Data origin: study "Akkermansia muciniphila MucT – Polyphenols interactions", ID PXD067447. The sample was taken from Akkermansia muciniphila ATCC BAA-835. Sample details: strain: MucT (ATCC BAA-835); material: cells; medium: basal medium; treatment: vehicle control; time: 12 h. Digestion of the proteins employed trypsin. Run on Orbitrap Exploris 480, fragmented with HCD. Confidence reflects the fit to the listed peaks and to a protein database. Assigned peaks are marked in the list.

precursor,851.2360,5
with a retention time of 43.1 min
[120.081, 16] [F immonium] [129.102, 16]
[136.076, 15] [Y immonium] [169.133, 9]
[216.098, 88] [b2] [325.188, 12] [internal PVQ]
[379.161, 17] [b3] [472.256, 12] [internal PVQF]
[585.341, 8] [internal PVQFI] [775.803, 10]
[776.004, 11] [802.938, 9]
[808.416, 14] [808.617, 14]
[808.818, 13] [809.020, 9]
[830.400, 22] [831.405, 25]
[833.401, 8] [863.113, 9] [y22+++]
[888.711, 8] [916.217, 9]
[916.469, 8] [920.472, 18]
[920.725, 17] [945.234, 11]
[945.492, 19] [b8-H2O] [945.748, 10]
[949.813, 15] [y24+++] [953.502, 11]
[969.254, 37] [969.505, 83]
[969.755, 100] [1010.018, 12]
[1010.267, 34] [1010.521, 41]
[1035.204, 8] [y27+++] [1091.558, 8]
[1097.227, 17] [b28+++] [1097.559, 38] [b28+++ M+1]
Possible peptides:
  TNYPVQFIWAGKPYPM[Oxidation]DHGAIEIFNRLNDLTAKYPR 60%
Neutral mass: 4251.144 Da